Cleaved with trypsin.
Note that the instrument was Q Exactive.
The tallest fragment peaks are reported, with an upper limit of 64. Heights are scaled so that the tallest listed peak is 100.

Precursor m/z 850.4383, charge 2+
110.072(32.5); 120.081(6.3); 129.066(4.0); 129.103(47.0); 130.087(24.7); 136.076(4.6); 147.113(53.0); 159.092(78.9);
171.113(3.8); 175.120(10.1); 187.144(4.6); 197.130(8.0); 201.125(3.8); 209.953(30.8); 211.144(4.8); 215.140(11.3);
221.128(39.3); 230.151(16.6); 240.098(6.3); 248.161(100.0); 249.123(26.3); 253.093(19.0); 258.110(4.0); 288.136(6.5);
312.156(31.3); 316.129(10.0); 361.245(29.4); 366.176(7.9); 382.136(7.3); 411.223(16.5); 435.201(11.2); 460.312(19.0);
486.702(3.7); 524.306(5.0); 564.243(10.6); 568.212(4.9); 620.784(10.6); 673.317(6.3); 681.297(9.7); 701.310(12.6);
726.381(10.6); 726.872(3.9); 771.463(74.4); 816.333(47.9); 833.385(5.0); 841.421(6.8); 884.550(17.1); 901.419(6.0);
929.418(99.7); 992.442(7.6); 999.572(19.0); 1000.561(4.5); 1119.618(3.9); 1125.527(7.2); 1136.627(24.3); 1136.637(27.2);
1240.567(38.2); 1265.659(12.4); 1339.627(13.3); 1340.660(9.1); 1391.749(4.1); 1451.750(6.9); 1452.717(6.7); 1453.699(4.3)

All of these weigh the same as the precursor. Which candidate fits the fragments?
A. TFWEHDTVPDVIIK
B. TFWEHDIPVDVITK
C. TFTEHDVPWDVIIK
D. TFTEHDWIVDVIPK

(B)

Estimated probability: 0.99
Fragment assignments: {"110.072": "imm H", "120.081": "imm F", "129.103": "y1-H2O", "130.087": "y1-NH3", "147.113": "y1", "159.092": "imm W", "187.144": "internal-IT-CO", "197.130": "internal-PV", "211.144": "internal-IP", "215.140": "internal-IT", "221.128": "a2", "230.151": "y2-H2O", "248.161": "y2", "249.123": "b2", "253.093": "internal-HD", "288.136": "internal-WE-CO", "312.156": "internal-PVD", "316.129": "internal-WE", "361.245": "y3", "366.176": "internal-HDI", "382.136": "internal-EHD", "411.223": "internal-PVDV", "435.201": "b3", "460.312": "y4", "524.306": "internal-PVDVI", "564.243": "b4", "568.212": "internal-WEHD", "620.784": "b10^2", "701.310": "b5", "726.381": "y12^2", "726.872": "b12^2", "771.463": "y7", "816.333": "b6", "841.421": "precursor-H2O^2", "884.550": "y8", "901.419": "a7", "929.418": "b7", "999.572": "y9", "1119.618": "y10-NH3", "1125.527": "b9", "1136.627": "y10", "1240.567": "b10", "1265.659": "y11", "1339.627": "b11", "1451.750": "y12", "1452.717": "b12"}